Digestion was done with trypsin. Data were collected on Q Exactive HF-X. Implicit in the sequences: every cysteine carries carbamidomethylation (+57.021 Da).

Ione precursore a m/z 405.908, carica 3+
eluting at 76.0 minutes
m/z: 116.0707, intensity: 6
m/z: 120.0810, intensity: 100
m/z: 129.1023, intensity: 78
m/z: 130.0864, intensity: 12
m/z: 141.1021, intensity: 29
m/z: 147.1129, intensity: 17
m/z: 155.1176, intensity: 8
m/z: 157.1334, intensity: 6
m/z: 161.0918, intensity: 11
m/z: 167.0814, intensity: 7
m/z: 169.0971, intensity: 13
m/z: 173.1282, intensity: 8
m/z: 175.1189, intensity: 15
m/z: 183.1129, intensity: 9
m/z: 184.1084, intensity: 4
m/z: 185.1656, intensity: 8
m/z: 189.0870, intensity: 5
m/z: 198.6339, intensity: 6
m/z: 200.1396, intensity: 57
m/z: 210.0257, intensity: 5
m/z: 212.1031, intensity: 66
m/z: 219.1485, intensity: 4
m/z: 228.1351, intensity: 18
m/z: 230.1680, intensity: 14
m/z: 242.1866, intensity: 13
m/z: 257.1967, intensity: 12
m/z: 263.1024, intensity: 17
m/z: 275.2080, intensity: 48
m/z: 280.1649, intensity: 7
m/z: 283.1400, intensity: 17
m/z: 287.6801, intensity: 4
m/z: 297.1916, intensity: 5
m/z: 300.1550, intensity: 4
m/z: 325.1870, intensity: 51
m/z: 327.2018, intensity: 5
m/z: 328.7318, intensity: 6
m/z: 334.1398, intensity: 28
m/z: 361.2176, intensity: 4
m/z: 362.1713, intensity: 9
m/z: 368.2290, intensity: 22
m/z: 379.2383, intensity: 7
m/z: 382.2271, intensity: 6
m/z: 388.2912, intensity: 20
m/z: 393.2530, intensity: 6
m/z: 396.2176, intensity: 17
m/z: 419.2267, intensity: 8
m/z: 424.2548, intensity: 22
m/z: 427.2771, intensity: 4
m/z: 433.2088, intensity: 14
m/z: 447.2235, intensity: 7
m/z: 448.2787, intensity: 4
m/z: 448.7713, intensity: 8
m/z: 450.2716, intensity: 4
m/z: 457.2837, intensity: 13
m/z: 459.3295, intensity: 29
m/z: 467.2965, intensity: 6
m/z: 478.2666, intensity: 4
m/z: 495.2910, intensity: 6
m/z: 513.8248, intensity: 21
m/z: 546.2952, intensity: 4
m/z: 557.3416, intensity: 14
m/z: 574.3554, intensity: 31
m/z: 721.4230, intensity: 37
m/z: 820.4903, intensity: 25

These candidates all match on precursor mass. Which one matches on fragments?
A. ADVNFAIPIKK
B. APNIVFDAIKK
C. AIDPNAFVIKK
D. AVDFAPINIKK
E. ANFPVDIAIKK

B, sequence APNIVFDAIKK.

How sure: very high
Annotated peaks: 120.0810 = Imm-F, 129.1023 = y(1)-H2O, 212.1031 = internal PN, 200.1396 = internal NI-CO, 325.1870 = internal PNI, 275.2080 = y(2), 721.4230 = y(6), 574.3554 = y(5), 141.1021 = a(2), 459.3295 = y(4), 334.1398 = internal FDA, 820.4903 = y(7), 424.2548 = internal PNIV, 388.2912 = y(3), 228.1351 = internal NI, 147.1129 = y(1), 283.1400 = b(3), 263.1024 = internal FD, 230.1680 = y(4)++, 433.2088 = internal VFDA, 242.1866 = internal IK, 169.0971 = b(2), 257.1967 = y(2)-H2O, 130.0864 = y(1)-NH3, 362.1713 = internal VFD, 447.2235 = internal FDAI, 495.2910 = b(5), 467.2965 = y(8)++, 382.2271 = y(10)+++, 327.2018 = internal NIV, 184.1084 = internal PN-CO, 361.2176 = y(6)++, 300.1550 = internal DAI, 287.6801 = y(5)++, 478.2666 = b(5)-NH3